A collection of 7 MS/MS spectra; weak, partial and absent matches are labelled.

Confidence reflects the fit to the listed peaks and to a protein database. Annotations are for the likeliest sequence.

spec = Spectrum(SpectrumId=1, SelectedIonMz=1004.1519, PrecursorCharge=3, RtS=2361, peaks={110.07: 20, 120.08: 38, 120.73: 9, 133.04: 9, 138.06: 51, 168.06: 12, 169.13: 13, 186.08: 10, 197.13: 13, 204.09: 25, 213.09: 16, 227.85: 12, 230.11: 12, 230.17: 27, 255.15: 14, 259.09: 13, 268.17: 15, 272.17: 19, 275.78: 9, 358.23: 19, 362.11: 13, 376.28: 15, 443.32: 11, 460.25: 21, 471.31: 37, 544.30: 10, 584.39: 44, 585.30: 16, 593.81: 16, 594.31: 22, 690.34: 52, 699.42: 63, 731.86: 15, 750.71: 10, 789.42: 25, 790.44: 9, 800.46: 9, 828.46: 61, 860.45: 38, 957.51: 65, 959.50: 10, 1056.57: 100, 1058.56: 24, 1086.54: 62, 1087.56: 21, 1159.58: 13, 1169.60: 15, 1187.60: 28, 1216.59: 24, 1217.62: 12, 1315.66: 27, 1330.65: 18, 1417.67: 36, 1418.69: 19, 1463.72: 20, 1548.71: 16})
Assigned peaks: 120.08 (immonium F) | 133.04 (immonium C(cam)) | 169.13 (PV-28 internal) | 197.13 (PV internal) | 230.11 (TQ internal) | 230.17 (tag ion) | 255.15 (y2-17) | 259.09 (EE internal) | 268.17 (PVA internal) | 272.17 (y2) | 358.23 (b1) | 362.11 (SNC[Carbamidomethyl] internal) | 443.32 (a2) | 460.25 (y4) | 471.31 (b2) | 584.39 (b3) | 690.34 (y6) | 699.42 (b4) | 789.42 (y7) | 828.46 (b5) | 860.45 (y8) | 957.51 (b6) | 1056.57 (y10) | 1058.56 (a7) | 1086.54 (b7) | 1169.60 (b8-18) | 1187.60 (b8) | 1216.59 (y11) | 1315.66 (b9) | 1330.65 (y12) | 1417.67 (y13) | 1548.71 (y14)
Proposed peptide: [TMT6plex]-QIIDEEETQFMSNC[Carbamidomethyl]PVAVTESTPR (confident, 99%)
Formula: C124[13C]4H205N32[15N]O46S2; From protein: Spondin-1 (SPON1, Q9HCB6); Precursor neutral mass: 3009.434 Da; Cleavage: one end was not made by the enzyme

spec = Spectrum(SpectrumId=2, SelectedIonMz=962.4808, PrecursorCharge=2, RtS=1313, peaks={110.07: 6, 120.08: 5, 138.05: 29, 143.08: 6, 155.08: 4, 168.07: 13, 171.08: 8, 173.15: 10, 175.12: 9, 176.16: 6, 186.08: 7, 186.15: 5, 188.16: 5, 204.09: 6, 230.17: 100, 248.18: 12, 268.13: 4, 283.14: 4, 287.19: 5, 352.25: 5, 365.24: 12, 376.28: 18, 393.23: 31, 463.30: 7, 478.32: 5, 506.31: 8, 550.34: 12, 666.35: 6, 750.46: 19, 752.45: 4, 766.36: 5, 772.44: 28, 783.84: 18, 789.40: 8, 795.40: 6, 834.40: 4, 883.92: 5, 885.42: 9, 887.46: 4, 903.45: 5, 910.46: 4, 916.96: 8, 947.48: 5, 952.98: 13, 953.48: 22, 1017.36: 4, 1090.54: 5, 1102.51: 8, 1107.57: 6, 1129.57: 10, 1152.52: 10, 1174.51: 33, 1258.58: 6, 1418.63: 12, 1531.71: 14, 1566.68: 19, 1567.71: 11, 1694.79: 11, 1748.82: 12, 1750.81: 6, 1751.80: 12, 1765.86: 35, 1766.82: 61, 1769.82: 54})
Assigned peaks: 230.17 (tag ion) | 365.24 (a1) | 376.28 (y1) | 393.23 (b1) | 463.30 (y2) | 478.32 (a2) | 506.31 (b2) | 550.34 (y3) | 666.35 (b3) | 750.46 (y5) | 766.36 (y11(2+)) | 795.40 (b4) | 887.46 (y6) | 953.48 (prec-18(2+)) | 1129.57 (y8) | 1174.51 (b7) | 1258.58 (y9) | 1418.63 (y10) | 1531.71 (y11)
Proposed peptide: [TMT6plex]-YIC[Carbamidomethyl]ENQDSISSK[TMT6plex] + a sodium ion in place of a proton (+21.982 Da) (site open) (fairly confident, 90%)
From protein: Albumin (ALB, P02768); Precursor neutral mass: 1922.947 Da

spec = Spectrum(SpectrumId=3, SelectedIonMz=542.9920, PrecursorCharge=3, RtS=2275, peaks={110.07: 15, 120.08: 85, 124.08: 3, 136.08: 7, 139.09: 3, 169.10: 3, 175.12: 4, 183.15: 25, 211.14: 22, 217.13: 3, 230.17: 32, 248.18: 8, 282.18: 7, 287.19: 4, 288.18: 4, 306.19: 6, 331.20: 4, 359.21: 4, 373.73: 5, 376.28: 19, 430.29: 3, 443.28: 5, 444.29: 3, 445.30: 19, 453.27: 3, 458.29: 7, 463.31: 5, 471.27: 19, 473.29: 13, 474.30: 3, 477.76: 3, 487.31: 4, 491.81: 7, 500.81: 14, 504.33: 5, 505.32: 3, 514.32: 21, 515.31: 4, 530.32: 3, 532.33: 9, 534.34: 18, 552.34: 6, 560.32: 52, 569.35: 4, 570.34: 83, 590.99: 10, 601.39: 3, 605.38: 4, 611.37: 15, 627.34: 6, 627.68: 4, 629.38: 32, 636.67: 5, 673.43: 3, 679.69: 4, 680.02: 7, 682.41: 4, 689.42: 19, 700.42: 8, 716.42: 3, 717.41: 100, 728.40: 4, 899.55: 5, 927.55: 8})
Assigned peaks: 120.08 (immonium F) | 169.10 (AP internal) | 183.15 (PL-28 internal) | 211.14 (PL internal) | 230.17 (tag ion) | 282.18 (PLA internal) | 287.19 (b1) | 306.19 (y4-18(2+)) | 376.28 (y1) | 443.28 (a3) | 445.30 (y2-18) | 453.27 (b3-18) | 463.31 (y2) | 471.27 (b3) | 514.32 (y3-18) | 532.33 (y3) | 552.34 (b4-18) | 570.34 (b4) | 611.37 (y4-18) | 629.38 (y4) | 682.41 (y5-18) | 689.42 (a5) | 700.42 (y5) | 717.41 (b5) | 899.55 (a7) | 927.55 (b7)
Proposed peptide: [TMT6plex]-GPSVFPLAPS[Dehydrated]SK[TMT6plex] (tentative, 50%); else [TMT6plex]-GPSVFPLAPSS[Dehydrated]K[TMT6plex] (tentative, 40%)
Positional isomers that this scan does not fully resolve.
Precursor neutral mass: 1625.954 Da

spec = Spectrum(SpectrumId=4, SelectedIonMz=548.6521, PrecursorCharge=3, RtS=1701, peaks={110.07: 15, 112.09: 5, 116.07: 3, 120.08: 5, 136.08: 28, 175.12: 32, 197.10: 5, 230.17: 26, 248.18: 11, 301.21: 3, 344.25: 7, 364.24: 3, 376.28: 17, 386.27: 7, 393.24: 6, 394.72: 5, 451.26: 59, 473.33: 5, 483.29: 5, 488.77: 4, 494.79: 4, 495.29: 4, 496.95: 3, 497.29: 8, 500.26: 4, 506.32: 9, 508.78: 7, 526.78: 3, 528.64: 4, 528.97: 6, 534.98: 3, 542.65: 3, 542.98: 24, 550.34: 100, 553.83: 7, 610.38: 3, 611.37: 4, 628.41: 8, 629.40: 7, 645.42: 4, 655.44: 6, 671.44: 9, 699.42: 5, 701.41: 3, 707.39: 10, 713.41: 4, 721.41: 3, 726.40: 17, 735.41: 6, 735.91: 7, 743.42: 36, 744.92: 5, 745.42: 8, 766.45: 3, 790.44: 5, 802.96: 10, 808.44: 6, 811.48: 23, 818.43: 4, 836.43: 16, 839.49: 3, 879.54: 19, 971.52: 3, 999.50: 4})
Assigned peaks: 110.07 (immonium H) | 112.09 (immonium R-17) | 175.12 (y1) | 230.17 (tag ion) | 364.24 (IHL internal) | 386.27 (b1) | 394.72 (y6(2+)) | 451.26 (y7(2+)) | 488.77 (b6-17(2+)) | 497.29 (b6(2+)) | 508.78 (y8(2+)) | 542.65 (prec-18(3+)) | 542.98 (prec-17(3+)) | 553.83 (b7(2+)) | 610.38 (b3-18) | 611.37 (b3-17) | 726.40 (b4-17) | 735.41 (b10(2+)) | 735.91 (b10(2+) isotope) | 743.42 (b4) | 839.49 (b5-17)
Proposed peptide: [TMT6plex]-RIEDIHLLVER + a sodium ion in place of a proton (+21.982 Da) (site open) (fairly confident, 90%)
From protein: Autotaxin (ENPP2, Q13822); Precursor neutral mass: 1642.934 Da

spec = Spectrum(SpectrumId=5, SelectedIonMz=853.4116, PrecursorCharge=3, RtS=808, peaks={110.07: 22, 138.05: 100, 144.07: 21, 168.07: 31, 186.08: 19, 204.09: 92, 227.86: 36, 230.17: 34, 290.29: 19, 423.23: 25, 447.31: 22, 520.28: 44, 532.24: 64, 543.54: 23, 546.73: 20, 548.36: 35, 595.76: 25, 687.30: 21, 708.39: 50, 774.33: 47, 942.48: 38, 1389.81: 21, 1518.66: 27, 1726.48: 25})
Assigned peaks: 110.07 (immonium H) | 230.17 (tag ion) | 423.23 (y5(2+)) | 447.31 (y2) | 520.28 (y7(2+)) | 548.36 (y3) | 595.76 (b8(2+)) | 687.30 (b3) | 708.39 (y4) | 774.33 (b4) | 1518.66 (b12)
Proposed peptide: [TMT6plex]-C[Carbamidomethyl]HC[Carbamidomethyl]SPGYVAEAGPPHC[Carbamidomethyl]TAK[TMT6plex] selected as M+1 (fairly confident, 90%)
Formula: C103[13C]8H171N29[15N]2O32S3; From protein: Latent-transforming growth factor beta-binding protein 2 (LTBP2, Q14767); Precursor neutral mass: 2557.213 Da (M+1 peak)

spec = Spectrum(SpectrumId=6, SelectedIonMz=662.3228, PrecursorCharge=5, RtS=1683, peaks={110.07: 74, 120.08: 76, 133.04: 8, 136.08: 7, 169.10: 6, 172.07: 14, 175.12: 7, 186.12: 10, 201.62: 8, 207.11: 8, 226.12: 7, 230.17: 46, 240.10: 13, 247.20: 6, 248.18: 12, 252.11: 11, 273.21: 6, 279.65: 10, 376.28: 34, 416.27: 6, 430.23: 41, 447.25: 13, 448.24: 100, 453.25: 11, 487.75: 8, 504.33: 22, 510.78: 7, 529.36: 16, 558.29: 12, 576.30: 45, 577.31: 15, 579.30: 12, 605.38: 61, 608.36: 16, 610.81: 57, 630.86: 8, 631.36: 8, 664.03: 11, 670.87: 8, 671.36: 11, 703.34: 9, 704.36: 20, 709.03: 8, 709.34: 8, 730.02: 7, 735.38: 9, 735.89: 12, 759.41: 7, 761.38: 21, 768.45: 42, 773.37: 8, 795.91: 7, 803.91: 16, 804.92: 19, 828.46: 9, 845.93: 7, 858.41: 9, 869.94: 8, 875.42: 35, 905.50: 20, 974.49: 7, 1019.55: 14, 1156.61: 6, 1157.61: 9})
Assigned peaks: 110.07 (immonium H) | 120.08 (immonium F) | 133.04 (immonium C(cam)) | 136.08 (immonium Y) | 172.07 (GN internal) | 230.17 (tag ion) | 252.11 (HN internal) | 376.28 (y1) | 448.24 (b1) | 453.25 (y5(2+)) | 504.33 (y2) | 558.29 (b2-18) | 576.30 (b2) | 605.38 (y3) | 670.87 (y9(2+)) | 704.36 (b3) | 735.38 (y10(2+)) | 735.89 (y10(2+) isotope) | 761.38 (b4) | 768.45 (y4) | 803.91 (y11(2+)) | 875.42 (b5) | 905.50 (y5) | 974.49 (b6) | 1019.55 (y6) | 1156.61 (y7) | 1157.61 (y7 isotope)
Proposed peptide: [TMT6plex]-W[Dioxidation]QQGNVFSC[Carbamidomethyl]SVM[Oxidation]HEALHNHYTQK[TMT6plex] (fairly confident, 85%)
Formula: C138[13C]8H217N39[15N]2O43S2; Precursor neutral mass: 3306.578 Da

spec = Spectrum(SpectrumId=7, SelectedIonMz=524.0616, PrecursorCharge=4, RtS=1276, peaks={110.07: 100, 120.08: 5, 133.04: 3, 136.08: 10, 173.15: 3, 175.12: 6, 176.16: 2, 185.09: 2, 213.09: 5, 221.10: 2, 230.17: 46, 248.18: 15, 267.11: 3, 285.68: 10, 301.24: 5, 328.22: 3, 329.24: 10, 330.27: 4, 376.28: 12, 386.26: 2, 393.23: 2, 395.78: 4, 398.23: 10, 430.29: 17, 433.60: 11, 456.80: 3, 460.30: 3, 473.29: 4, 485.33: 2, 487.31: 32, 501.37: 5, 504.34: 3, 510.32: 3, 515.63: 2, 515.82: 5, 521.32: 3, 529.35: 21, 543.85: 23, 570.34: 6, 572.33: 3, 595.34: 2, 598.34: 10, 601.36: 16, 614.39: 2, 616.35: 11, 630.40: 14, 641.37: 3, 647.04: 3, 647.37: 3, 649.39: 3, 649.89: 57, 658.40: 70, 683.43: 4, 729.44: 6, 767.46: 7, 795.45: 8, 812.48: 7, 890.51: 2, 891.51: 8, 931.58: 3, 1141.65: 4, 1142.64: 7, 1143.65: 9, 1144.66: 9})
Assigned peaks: 110.07 (immonium H) | 185.09 (PD-28 internal) | 213.09 (PD internal) | 230.17 (tag ion) | 267.11 (EH internal) | 301.24 (a1) | 329.24 (b1) | 376.28 (y1) | 398.23 (b5(2+)) | 430.29 (b2) | 433.60 (y7(3+)) | 473.29 (DK[TMT6plex] internal) | 487.31 (y2) | 501.37 (a3) | 529.35 (b3) | 543.85 (y5(2+)) | 570.34 (PDK[TMT6plex] internal) | 598.34 (y3-18) | 601.36 (y6(2+)) | 616.35 (y3) | 630.40 (a4) | 649.89 (y7(2+)) | 658.40 (b4) | 683.43 (PDK[TMT6plex]L internal) | 729.44 (y4) | 767.46 (a5) | 795.45 (b5) | 812.48 (PDK[TMT6plex]LE internal)
Proposed peptide: [TMT6plex]-VTVEHPDK[TMT6plex]LEE[Dehydrated]K[TMT6plex] (fairly confident, 85%); else [TMT6plex]-VTVEHPDK[TMT6plex]LE[Dehydrated]EK[TMT6plex] (doubtful, 5%)
Positional isomers that this scan does not fully resolve.
Formula: C86[13C]12H160N19[15N]3O27; From protein: Maltose/maltodextrin-binding periplasmic protein (malE, P0AEX9); Precursor neutral mass: 2092.217 Da

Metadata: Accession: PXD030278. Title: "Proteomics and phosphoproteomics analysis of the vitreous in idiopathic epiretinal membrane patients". The origin of the sample is Homo sapiens. The study characterizes the vitreous proteome and phosphoproteome of patients with idiopathic epiretinal membrane, compared with patients with idiopathic macular hole as controls, to find fibrosis-related biomarkers and therapeutic targets. Samples were TMT-labelled and pooled, with parallel reaction monitoring used for verification. The enzyme used for digestion was trypsin. Recorded with HCD fragmentation (instrument: Orbitrap Exploris 480).